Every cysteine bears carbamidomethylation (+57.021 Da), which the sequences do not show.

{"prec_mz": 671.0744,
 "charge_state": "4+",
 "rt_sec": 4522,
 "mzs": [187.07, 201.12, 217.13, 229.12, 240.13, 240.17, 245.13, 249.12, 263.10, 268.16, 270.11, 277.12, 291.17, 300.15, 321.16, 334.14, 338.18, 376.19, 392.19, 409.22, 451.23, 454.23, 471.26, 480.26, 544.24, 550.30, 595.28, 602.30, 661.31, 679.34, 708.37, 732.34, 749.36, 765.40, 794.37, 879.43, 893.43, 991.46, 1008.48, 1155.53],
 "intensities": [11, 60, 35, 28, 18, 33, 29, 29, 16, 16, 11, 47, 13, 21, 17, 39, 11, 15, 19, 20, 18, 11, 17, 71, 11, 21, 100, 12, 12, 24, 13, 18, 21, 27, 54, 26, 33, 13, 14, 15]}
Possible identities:
#1 K(carb)IADMFPFFEGTVFENGIDAAYR [50%]
#2 (carb)-KIADMFPFFEGTVFENGIDAAYR [35%]
What each peak is (first sequence): y_5 (595.28) | y_4 (480.26) | internal TV (201.12) | internal FE (277.12) | internal FEG (334.14) | internal FP-28 (217.13) | internal FP (245.13) | internal FE-28 (249.12) | internal ID (229.12) | y_7 (765.40) | y_8 (879.43) | internal IAD (300.15) | b_6 (749.36) | y_3 (409.22) | y_3-17 (392.19) | b_6-17 (732.34) | b_4 (471.26) | y_2-17 (321.16) | b_2-17 (268.16) | internal VFE (376.19) | y_10 (1155.53) | y_9 (1008.48) | y_6 (708.37) | y_9-17 (991.46) | b_5 (602.30) | internal AD (187.07) | y_2 (338.18) | b_4-17 (454.23)

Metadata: Proteins were subjected to digestion with trypsin. Fragmentation = HCD.